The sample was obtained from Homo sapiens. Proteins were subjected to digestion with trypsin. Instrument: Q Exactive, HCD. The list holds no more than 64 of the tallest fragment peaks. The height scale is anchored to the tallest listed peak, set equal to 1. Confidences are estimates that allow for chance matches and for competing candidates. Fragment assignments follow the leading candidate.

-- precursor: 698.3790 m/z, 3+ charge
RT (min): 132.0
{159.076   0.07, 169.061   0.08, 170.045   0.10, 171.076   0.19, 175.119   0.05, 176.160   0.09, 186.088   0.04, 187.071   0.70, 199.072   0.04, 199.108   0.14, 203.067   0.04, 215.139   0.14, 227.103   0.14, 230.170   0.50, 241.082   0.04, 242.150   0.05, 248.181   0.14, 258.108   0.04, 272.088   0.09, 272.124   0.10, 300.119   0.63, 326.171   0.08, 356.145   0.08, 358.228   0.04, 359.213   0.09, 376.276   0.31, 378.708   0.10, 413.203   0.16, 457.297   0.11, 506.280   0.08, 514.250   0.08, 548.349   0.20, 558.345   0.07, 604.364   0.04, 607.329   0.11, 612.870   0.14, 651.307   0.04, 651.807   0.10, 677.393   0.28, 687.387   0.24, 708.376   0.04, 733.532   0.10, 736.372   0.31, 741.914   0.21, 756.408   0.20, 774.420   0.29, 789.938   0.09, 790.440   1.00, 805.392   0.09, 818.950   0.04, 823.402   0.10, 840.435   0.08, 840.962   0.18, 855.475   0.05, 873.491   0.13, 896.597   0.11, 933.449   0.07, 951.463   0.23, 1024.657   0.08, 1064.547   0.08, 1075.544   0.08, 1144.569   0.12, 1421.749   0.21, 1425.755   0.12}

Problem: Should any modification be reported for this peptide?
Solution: Yes. Modification(s): acetylation on the N-terminus, a TMT 6/10/11-plex tag on K13 and a TMT 6/10/11-plex tag on K14.

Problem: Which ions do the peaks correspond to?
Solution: y1 +K(+229.16) = 376.276, y2 +K(+229.16) = 733.532, y3 +Y = 896.597, y4 +Q = 1024.657, y5^2 +A = 548.349, y6^2 +E = 612.870, y7^2 +E = 677.393, y8^2 +E = 741.914, y9^2 +P = 790.440, y10^2 +T = 840.962, b2 +(+42.01)-AG = 171.076, b3 +E = 300.119, b4 +L = 413.203, b5 +T = 514.250, y6-NH3^2 = 604.364, a3 = 272.124, int(PEE) = 356.145, cleaved tag = 230.170

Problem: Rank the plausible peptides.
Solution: (+42.01)-AGELTPEEEAQYK(+229.16)K(+229.16) [0.99]

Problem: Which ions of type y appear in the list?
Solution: y1, y2, y3, y4, y5, y6, y7, y8, y9 and y10.